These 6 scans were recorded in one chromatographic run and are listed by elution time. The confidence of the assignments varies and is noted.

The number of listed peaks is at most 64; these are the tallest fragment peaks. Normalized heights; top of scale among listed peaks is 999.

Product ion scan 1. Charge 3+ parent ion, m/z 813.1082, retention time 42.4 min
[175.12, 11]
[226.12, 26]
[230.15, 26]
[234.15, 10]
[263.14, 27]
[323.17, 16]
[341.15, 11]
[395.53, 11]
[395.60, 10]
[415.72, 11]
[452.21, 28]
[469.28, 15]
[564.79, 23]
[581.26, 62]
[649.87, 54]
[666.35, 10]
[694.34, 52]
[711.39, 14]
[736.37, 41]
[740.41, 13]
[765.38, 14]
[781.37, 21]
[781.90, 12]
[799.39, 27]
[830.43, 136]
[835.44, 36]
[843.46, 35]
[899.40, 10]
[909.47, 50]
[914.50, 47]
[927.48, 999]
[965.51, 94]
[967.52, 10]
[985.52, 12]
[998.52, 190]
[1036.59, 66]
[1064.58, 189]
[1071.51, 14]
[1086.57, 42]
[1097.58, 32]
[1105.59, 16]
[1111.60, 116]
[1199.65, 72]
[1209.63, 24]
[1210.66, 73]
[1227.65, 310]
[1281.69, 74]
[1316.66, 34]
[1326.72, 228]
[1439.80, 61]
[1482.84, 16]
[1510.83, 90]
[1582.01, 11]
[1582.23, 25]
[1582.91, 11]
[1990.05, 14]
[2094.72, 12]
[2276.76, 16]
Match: unknown
Neutral mass: 2436.303 Da

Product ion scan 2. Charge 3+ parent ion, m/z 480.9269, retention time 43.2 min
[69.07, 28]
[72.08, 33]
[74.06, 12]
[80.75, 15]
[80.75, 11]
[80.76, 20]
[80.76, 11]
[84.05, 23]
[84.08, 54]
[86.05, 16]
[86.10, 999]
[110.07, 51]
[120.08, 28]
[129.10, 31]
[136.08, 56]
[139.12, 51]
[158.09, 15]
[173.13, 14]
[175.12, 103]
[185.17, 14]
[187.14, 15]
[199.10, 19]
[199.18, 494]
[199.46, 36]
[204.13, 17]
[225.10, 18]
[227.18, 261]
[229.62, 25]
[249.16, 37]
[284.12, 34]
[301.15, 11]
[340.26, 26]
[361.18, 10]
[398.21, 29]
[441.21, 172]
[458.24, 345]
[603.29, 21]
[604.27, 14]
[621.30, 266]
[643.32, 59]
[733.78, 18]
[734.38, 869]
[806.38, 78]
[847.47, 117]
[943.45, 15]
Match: LILASHYYAAYR (confidence 0.90)
PTMs: none | Molecular formula: C69H101N17O17 | Monoisotopic mass: 1439.7561 Da | Mass error: +1.9 ppm | Protein: 4-alpha-glucanotransferase (FUT82_07830, A0A0B7GU09) | Neutral mass: 1439.759 Da
Ion assignments:
86.10	L/I immonium
199.18	a2
227.18	b2
175.12	y1
806.38	y6
643.32	y5
136.08	Y immonium
110.07	H immonium
340.26	b3
225.10	internal SH
158.09	y1-NH3
943.45	y7
Further peaks fit a co-eluting peptide: IILYPGER, charge 2, m/z 480.78; its peaks: y3 361.18, y4 458.24, y5 621.30, y6 734.38, y7 847.47

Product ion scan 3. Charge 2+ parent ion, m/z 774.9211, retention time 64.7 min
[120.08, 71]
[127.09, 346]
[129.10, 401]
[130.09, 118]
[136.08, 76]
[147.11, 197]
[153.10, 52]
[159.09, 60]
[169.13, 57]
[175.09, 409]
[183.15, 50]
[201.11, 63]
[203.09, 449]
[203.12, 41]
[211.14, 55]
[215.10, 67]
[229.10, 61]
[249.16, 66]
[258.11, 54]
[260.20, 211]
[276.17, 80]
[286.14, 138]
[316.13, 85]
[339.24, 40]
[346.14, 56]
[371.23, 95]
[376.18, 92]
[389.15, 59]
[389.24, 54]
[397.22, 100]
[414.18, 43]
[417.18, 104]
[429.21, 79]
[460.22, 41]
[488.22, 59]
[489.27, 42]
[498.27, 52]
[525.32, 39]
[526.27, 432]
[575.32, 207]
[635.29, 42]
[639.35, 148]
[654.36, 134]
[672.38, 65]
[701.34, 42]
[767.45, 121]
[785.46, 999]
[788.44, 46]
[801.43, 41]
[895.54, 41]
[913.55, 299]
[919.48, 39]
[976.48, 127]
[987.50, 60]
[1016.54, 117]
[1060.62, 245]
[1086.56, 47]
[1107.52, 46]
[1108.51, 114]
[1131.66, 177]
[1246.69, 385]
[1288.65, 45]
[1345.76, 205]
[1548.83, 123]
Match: unidentified
Neutral mass: 1547.828 Da
Several fragments fit a peptide of similar m/z: AMVDAFKPIWELK, charge 2, m/z 774.42; its peaks: y1 147.11, b2 203.09, y2 260.20, y3 389.24, b4 417.18, b5 488.22, y4 575.32, b6 635.29, y6 785.46, y7 913.55, y8 1060.62, y9 1131.66, y10 1246.69, y11 1345.76

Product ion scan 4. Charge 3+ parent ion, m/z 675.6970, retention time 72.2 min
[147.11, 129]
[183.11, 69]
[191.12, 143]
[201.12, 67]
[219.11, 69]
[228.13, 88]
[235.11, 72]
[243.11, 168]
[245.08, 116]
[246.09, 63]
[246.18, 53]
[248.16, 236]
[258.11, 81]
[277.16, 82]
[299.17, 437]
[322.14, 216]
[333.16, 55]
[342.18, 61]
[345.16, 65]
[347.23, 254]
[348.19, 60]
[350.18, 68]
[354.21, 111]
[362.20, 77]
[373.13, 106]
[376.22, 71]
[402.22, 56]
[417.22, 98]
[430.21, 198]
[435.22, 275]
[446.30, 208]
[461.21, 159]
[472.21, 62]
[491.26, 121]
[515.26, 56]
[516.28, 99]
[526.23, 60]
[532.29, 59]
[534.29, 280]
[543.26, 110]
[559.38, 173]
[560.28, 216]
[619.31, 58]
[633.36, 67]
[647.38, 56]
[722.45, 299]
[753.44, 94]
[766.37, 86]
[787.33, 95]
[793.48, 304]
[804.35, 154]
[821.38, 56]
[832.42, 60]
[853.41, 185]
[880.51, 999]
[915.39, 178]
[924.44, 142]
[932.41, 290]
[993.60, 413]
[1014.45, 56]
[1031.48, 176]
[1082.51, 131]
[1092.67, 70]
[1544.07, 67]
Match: AFNQVDEQVISAYLVVTK selected as M+1 (confidence 0.90)
PTMs: none | Molecular formula: C92H146N22O29 | Monoisotopic mass: 2023.0626 Da | Neutral mass: 2024.069 Da (M+1 peak)
Ion assignments:
880.51	y8
993.60	y9
793.48	y7
722.45	y6
932.41	b8
435.22	internal ISAY
347.23	y3
248.16	y2
560.28	b5
322.14	internal SAY
446.30	y4
915.39	b8-NH3
1031.48	b9
559.38	y5
243.11	internal NQ
461.21	b4
804.35	b7
191.12	a2
147.11	y1
245.08	internal DE
543.26	b5-NH3
373.13	internal DEQ
787.33	b7-NH3
228.13	internal QV
277.16	internal YL
258.11	internal EQ
235.11	internal AY
376.22	internal YLV
1092.67	y10
183.11	internal IS-H2O
219.11	b2
201.12	internal IS
472.21	internal QVDE
342.18	internal NQV
348.19	internal AYL
532.29	a5
1014.45	b9-NH3
333.16	b3
Further peaks fit a co-eluting peptide: AALNIDSFISAASFQETNK, charge 3, m/z 676.34; its peaks: y3 362.20, y5 619.31, y6 766.37, b8 832.42, y7 853.41, y8 924.44, y10 1082.51

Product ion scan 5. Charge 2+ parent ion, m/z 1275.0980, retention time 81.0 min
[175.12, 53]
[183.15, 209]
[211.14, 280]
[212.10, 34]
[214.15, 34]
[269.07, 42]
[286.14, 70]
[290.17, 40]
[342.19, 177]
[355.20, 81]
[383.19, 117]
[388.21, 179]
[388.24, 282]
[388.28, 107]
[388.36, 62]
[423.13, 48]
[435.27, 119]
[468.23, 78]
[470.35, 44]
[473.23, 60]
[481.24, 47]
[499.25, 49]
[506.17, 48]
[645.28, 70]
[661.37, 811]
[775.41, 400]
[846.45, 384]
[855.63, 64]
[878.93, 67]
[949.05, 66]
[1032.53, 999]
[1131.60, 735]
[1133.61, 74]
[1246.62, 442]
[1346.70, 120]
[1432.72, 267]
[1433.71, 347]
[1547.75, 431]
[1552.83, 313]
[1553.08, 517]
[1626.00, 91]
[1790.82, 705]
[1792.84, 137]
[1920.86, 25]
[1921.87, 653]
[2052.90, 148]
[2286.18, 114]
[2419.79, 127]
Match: unknown
Neutral mass: 2548.181 Da
Several fragments fit a peptide of similar m/z: GDIPIMMNEDSVDVWANPELFR, charge 2, m/z 1274.60; its peaks: y1 175.12, b3 286.14, b4 383.19, y3 435.27, y5 661.37, y6 775.41, y7 846.45, y8 1032.53, y9 1131.60, y10 1246.62, y12 1432.72, y13 1547.75, y16 1921.87

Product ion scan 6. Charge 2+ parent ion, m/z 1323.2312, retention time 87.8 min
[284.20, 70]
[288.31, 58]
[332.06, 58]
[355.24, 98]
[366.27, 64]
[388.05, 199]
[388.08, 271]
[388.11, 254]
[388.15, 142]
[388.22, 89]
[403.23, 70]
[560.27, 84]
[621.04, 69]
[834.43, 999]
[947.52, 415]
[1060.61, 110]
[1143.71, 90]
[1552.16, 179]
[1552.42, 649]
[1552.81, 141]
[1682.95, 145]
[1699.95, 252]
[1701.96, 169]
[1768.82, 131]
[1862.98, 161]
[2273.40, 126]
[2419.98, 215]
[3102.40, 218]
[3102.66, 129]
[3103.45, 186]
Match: no peptide assigned
Neutral mass: 2644.448 Da
Several fragments fit a peptide of similar m/z: IGLIAGQEYPAMLNIILPGYLEGAK, charge 2, m/z 1322.73; its peaks: b3 284.20, y8 834.43, y9 947.52, y10 1060.61, y16 1699.95

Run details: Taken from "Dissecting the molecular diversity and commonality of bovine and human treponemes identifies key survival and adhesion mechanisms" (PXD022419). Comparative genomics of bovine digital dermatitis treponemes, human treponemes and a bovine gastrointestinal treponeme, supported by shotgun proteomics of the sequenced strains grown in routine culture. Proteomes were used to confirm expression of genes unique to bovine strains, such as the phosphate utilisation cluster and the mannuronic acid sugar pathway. Conditions of this sample: organism: Treponema phagedenis; material: cell pellet. Digestion: trypsin. Acquisition was done on Q Exactive.